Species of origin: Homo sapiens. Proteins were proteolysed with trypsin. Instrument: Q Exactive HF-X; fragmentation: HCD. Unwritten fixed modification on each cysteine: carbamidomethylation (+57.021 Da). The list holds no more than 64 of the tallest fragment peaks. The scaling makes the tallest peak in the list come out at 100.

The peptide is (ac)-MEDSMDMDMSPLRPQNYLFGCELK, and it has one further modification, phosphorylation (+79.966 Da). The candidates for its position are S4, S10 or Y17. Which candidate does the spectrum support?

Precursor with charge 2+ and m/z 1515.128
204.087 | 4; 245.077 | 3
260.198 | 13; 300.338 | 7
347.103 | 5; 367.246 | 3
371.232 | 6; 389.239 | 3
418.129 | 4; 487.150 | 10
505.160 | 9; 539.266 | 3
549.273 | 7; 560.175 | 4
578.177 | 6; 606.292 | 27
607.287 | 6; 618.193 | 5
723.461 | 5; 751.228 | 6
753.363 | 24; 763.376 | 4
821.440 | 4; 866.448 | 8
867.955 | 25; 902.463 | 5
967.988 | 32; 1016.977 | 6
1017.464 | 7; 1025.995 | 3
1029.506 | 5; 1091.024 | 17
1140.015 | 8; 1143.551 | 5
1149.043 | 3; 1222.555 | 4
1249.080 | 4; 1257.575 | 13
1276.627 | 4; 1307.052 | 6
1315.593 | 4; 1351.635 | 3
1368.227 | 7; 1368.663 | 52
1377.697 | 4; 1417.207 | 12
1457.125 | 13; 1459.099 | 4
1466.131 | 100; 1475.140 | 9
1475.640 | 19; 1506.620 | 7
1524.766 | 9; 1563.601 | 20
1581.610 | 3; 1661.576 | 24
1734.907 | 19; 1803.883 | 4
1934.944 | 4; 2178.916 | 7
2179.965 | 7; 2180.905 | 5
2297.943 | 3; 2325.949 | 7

The answer is S10, corresponding to (ac)-MEDSMDMDMS(ph)PLRPQNYLFGCELK. Looking at b4 at 505.160, b6 at 751.228 and y18²⁺ at 1140.015, the match is with S10, not with S4. y14²⁺ at 867.955, y11 at 1368.663 and b13 at 1661.576: consistent with S10, not with Y17.

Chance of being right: 99%
Fragment ions:
* 1466.131 = p-H3PO4²⁺
* 1368.663 = y11
* 967.988 = y16-H3PO4²⁺
* 606.292 = y5
* 867.955 = y14²⁺
* 1661.576 = b13
* 753.363 = y6
* 1563.601 = b13-H3PO4
* 1734.907 = y14
* 1091.024 = y18-H3PO4²⁺
* 260.198 = y2
* 1257.575 = y21-H3PO4²⁺
* 487.150 = b4-H2O
* 505.160 = b4
* 1524.766 = y12
* 866.448 = y7
* 1140.015 = y18²⁺
* 2178.916 = b18-H3PO4
* 549.273 = y4
* 1506.620 = p-NH3²⁺
* 2325.949 = b19-H3PO4
* 371.232 = y3-H2O
* 751.228 = b6
* 1016.977 = y16²⁺
* 618.193 = b5-H2O
* 347.103 = int(GCE)
* 1029.506 = y8
* 1143.551 = y9
* 902.463 = y15-H3PO4²⁺
* 763.376 = int(PQNYLF)
* 418.129 = b3
* 1351.635 = y11-NH3
* 389.239 = y3
* 367.246 = int(PLR)
* 245.077 = int(ED)